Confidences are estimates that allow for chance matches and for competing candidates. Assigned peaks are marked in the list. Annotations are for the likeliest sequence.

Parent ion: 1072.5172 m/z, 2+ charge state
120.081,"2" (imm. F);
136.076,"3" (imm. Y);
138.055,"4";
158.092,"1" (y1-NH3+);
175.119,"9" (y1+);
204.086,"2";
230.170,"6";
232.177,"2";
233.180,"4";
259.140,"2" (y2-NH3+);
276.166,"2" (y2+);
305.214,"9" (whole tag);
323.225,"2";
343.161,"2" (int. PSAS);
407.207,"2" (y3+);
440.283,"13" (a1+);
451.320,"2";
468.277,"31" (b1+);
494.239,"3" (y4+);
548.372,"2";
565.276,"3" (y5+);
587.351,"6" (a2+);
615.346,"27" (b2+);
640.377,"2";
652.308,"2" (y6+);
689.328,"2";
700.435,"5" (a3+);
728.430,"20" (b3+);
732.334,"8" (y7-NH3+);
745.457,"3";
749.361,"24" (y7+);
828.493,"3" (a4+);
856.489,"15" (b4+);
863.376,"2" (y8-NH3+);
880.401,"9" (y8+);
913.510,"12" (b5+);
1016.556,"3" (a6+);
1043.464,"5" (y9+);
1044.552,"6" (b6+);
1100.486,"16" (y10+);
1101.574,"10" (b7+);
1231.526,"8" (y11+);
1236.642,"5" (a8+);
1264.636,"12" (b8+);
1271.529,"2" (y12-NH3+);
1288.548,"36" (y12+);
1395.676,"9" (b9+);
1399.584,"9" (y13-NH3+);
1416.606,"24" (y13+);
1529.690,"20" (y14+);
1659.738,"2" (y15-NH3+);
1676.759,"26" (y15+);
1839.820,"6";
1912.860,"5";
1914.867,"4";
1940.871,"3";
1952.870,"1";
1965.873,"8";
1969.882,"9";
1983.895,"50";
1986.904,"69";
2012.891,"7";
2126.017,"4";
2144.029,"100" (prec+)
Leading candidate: [+304.2071]-YFLQGMGYMPSASMTR
Assignment confidence: 99%
Formula: C89[13C]7H147N21[15N]2O26S3
Calculated monoisotopic mass: 2143.0225 Da
Mass error: -1.3 ppm
Intensity explained: 72%
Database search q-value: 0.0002
Observed mass: 2143.020 Da
Stretches of unproven order: none

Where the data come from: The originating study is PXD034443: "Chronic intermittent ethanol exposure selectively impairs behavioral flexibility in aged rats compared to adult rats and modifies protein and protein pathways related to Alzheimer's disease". Organism(s): Rattus norvegicus. The sample: material: hippocampus; time: aged (70 weeks old at start); tmt mix: ethanol gavage and water gavage rats; fraction: 22. The digestion used trypsin. MS instrument: Q Exactive HF.